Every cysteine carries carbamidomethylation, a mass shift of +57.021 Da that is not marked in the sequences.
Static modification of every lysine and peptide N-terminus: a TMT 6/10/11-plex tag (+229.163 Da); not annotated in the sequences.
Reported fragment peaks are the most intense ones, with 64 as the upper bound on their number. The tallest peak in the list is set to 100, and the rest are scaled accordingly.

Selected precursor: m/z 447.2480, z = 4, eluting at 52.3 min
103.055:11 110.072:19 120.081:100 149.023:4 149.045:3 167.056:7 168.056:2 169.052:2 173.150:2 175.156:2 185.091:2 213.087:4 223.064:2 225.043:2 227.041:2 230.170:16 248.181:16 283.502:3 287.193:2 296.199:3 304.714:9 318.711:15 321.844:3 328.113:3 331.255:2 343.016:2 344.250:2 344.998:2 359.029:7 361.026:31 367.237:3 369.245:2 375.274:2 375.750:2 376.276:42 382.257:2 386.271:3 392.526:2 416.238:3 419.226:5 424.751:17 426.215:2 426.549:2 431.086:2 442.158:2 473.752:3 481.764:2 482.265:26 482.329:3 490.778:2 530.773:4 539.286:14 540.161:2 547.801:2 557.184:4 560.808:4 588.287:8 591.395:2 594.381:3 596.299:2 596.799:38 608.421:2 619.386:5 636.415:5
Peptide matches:
1. RLHPDDNDFAK (99%)
PTMs: only the fixed ones
Monoisotopic mass: 1784.9575 Da
Precursor mass error: +3.0 ppm
Matched intensity: 70%
Backbone bonds with an ion: 8 of 10
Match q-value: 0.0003
Source protein: Lipocalin/cytosolic fatty-acid binding domain-containing protein (LOC109496317, A0ABI7VUI2)
Residues: 156-166
Taxon: Felis catus
Neutral mass: 1784.963 Da
Order taken from the database: L2-H3, F9-A10
Peak assignments: immonium H 110.07, immonium F 120.08, internal-PD-28 185.09, internal-PD 213.09, tag ion 230.17, b5^3 283.50, b3^2 318.71, b6^3 321.84, internal-PDD 328.11, b4^2 367.24, y1 376.28, b1 386.27, b5-17^2 416.24, b5^2 424.75, internal-PDDN 442.16, b6-17^2 473.75, b6^2 482.27, b2-17 482.33, b7-17^2 530.77, b7^2 539.29, internal-PDDND 557.18, b8-17^2 588.29, y3 594.38, b8^2 596.80, a3 608.42, b3-17 619.39, b3 636.42

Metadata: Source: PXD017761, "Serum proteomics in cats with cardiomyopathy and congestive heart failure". Organism of origin: Felis catus. Conditions of this sample: material: serum. Digestion of the proteins employed trypsin. Instrument used: Q Exactive.